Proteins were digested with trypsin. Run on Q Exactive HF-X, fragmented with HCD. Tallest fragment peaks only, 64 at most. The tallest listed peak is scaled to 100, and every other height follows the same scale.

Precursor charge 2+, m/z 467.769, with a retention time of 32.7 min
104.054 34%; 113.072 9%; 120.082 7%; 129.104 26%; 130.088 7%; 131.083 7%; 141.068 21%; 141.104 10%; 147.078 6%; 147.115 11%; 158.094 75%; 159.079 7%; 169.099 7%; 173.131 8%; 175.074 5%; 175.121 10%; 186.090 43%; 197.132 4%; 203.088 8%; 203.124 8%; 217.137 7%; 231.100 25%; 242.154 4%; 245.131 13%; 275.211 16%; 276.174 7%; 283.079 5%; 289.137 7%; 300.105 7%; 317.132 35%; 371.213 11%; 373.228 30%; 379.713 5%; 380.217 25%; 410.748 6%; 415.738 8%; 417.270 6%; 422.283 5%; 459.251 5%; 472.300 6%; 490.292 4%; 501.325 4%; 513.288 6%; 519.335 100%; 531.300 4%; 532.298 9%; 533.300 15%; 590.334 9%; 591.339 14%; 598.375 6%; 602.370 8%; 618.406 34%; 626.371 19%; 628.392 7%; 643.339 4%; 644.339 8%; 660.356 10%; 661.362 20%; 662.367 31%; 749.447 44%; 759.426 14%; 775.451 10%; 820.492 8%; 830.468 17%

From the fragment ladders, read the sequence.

For the precursor at m/z 467.769 in charge state 2+, the neutral mass is 933.523 Da.

From a start of water plus a proton (19.018), the y ions read from the C-terminal end:
y1 147.115: +128.097 = K
y2 275.211: +128.096 = K
y3 422.283: +147.072 = F
y4 519.335: +97.052 = P
y5 618.406: +99.071 = V
y6 749.447: +131.041 = M
y7 820.492: +71.045 = A
Remaining mass between the last y ion and MH+: 114.04 = N

Here is the b series, read from the N-terminus and starting from a proton (1.007):
b2 186.090: +185.083 = a gap (could be A + N, or G + Q, in either order)
b3 317.132: +131.042 = M

Result: NAMVPFKK, 933.511 Da (calculated).

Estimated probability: 0.99
Marked peaks:
104.054: Imm-M
120.082: Imm-F
129.104: y(1)-H2O
130.088: y(1)-NH3
147.115: y(1)
158.094: a(2)
186.090: b(2)
197.132: int(VP)
203.088: int(AM)
217.137: int(PF-CO)
245.131: int(PF)
275.211: y(2)
276.174: int(FK)
289.137: a(3)
300.105: b(3)-NH3
317.132: b(3)
373.228: int(PFK)
410.748: y(7)(2+)
422.283: y(3)
459.251: parent-NH3(2+)
472.300: int(VPFK)
501.325: y(4)-H2O
519.335: y(4)
618.406: y(5)
749.447: y(6)
820.492: y(7)